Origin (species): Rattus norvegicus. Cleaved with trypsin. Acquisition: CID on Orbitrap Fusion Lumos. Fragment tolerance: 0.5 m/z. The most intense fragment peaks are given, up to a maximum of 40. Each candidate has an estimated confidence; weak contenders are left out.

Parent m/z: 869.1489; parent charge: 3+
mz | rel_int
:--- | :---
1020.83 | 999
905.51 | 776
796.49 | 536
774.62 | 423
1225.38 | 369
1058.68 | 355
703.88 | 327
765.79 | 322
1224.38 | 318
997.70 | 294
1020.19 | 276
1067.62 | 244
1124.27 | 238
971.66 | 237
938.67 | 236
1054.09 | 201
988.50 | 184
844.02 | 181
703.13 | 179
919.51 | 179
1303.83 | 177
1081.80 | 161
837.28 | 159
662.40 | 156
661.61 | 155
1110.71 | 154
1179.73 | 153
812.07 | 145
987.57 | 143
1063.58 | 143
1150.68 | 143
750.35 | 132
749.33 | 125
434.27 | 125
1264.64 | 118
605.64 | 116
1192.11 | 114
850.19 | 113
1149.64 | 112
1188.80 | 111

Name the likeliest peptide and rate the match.
  [+229.1629]-EIGNFEVGK[+229.1629]DFDALLINPR: 99%

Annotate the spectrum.
m/z 905.51: b12++
m/z 796.49: y7
m/z 774.62: b10++
m/z 1058.68: y9
m/z 765.79: y11++ or b10-H2O++
m/z 997.70: b14++
m/z 1067.62: y17++
m/z 1124.27: y18++
m/z 1054.09: b15++
m/z 844.02: y13++
m/z 919.51: b6
m/z 1110.71: b16++

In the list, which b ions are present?
b6, b10, b12, b14, b15 and b16.

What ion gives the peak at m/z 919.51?
What appears at m/z 919.51 is b6, namely the first 6 residues (EIGNFE), charge 1+.

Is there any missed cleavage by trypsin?
1 missed: after K9.